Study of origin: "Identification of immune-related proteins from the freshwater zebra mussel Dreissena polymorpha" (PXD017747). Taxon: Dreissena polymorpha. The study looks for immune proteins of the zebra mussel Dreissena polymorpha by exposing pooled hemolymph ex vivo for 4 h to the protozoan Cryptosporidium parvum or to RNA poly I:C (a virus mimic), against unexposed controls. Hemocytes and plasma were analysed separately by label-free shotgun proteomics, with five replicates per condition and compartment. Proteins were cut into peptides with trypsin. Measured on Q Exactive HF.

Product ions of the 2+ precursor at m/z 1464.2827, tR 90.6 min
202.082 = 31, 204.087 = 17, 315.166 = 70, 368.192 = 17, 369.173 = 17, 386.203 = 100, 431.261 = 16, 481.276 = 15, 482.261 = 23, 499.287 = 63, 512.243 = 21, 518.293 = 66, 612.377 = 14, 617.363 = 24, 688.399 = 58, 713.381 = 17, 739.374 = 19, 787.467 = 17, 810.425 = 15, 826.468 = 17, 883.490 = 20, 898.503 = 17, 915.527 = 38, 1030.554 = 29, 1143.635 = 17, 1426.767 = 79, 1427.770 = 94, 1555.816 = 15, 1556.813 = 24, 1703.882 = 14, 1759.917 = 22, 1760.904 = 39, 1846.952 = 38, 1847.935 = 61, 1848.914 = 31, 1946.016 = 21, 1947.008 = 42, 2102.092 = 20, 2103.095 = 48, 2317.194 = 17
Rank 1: SNLAIIDVGVVSGFEPWLDQVAVSGNLK, probability 99%
Modified residues: none
Theoretical neutral mass: 2926.5440 Da
Explained intensity: 82%
Bond coverage: 20 of 27
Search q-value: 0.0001
Residues the ladder does not order: S1-N2, D7-V8, G13-F14, P16-W17, G25-K28
Marked peaks: y4+ at 431.26; y5+ at 518.29; y6+ at 617.36; y7+ at 688.40; y8+ at 787.47; y9+ at 915.53; y10+ at 1030.55; y11+ at 1143.64; y13+ at 1426.77; y14+ at 1555.82; y16+ at 1759.92; y17+ at 1846.95; y18+ at 1946.02; y20+ at 2102.09; b2+ at 202.08; b3+ at 315.17; b4+ at 386.20; b5+ at 499.29; b6+ at 612.38; b8+ at 826.47; b9+ at 883.49; y9-NH3+ at 898.50; b4-H2O+ at 368.19; b4-NH3+ at 369.17; b5-H2O+ at 481.28; b5-NH3+ at 482.26; internal PWLDQV at 739.37; y13+ iso1 at 1427.77; y14+ iso1 at 1556.81; y18+ iso1 at 1947.01; y20+ iso1 at 2103.10